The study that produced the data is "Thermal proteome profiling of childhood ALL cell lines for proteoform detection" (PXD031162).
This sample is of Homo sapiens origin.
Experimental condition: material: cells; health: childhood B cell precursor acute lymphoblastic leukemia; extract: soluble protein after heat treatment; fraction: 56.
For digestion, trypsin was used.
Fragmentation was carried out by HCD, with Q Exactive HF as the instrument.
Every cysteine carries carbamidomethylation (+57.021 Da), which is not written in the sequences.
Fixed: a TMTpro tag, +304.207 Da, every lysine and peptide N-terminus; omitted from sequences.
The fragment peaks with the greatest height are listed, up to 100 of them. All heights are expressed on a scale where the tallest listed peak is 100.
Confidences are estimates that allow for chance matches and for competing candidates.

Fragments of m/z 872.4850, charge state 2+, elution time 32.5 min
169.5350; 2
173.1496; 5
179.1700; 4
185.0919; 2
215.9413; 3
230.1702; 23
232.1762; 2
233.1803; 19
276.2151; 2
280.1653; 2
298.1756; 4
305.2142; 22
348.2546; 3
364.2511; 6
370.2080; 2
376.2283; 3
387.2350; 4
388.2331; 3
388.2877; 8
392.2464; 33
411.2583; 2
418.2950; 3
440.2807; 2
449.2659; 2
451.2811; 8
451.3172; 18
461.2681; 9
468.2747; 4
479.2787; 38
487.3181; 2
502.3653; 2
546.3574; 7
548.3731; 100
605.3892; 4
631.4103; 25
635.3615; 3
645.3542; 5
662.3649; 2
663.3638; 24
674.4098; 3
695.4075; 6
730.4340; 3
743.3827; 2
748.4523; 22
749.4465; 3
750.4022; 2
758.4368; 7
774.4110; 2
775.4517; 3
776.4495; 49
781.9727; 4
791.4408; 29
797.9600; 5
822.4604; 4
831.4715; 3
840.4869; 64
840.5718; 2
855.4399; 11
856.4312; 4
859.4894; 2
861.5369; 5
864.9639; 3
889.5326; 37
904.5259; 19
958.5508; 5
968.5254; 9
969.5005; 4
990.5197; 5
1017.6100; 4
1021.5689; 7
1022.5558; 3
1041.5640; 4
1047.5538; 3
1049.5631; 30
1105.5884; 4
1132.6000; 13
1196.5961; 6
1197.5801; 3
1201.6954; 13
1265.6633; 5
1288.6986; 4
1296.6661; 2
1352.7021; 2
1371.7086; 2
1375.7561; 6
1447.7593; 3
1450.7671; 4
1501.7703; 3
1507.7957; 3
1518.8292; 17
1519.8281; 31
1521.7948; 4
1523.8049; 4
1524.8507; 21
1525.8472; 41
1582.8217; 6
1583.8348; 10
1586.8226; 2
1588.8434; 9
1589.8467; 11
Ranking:
1. SSPSIICM[Oxidation]PK	near certain
Molecular formula: C63[13C]14H132N14[15N]4O22S2 | Theoretical neutral mass: 1742.9556 Da | Intensity explained: 62% | Bonds covered: 8 of 9 | Protein match: CCR4-NOT transcription complex subunit 2 (CNOT2, Q9NZN8) | Protein positions: 169-178 | Residues the ladder does not order: P3-S4
Matched peaks:
548.3731 y2
840.4869 p-CH4SO++
776.4495 b5
479.2787 b2
889.5326 b6
392.2464 b1
1049.5631 b7
791.4408 y4-CH4SO
631.4103 y3-CH4SO
663.3638 b4
748.4523 a5
305.2142 tag ion
904.5259 y5-CH4SO
451.3172 y1
1201.6954 y8-CH4SO
1132.6000 b8-CH4SO
855.4399 y4
968.5254 y5
461.2681 b2-H2O
451.2811 a2
758.4368 b5-H2O
1021.5689 a7
364.2511 a1
695.4075 y3
1196.5961 b8
645.3542 b4-H2O
861.5369 a6
1017.6100 y6-CH4SO
298.1756 PSI internal
411.2583 PSII internal
280.1653 PSI-H2O internal